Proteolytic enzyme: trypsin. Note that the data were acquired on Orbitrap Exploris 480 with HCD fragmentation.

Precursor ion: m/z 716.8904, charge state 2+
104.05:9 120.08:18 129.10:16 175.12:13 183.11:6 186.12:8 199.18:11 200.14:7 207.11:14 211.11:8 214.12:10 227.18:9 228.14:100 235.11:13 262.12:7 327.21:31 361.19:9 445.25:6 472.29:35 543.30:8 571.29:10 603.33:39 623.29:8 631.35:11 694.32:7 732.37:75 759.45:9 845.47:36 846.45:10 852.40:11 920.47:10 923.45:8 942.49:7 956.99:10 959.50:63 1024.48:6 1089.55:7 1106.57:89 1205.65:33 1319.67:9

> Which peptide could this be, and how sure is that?
#1 INVFNIEMPSLR | firm, 99%

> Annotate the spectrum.
| m/z | ion |
|---|---|
| 228.14 | b2 |
| 1106.57 | y9 |
| 732.37 | y6 |
| 959.50 | y8 |
| 603.33 | y5 |
| 845.47 | y7 |
| 472.29 | y4 |
| 1205.65 | y10 |
| 327.21 | b3 |
| 120.08 | Imm-F |
| 175.12 | y1 |
| 214.12 | int. NV |
| 571.29 | b5-17 |
| 104.05 | Imm-M |
| 1319.67 | y11 |
| 361.19 | int. NVF |
| 186.12 | int. NV-28 |
| 211.11 | b2-17 |
| 1089.55 | y9-17 |
| 200.14 | a2 |
| 262.12 | int. FN |
| 942.49 | y8-17 |

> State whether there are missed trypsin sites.
It has none.

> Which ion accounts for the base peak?
m/z 228.14 is identified as b2, representing the first 2 residues (IN), charge 1+.

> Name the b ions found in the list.
b2 and b3.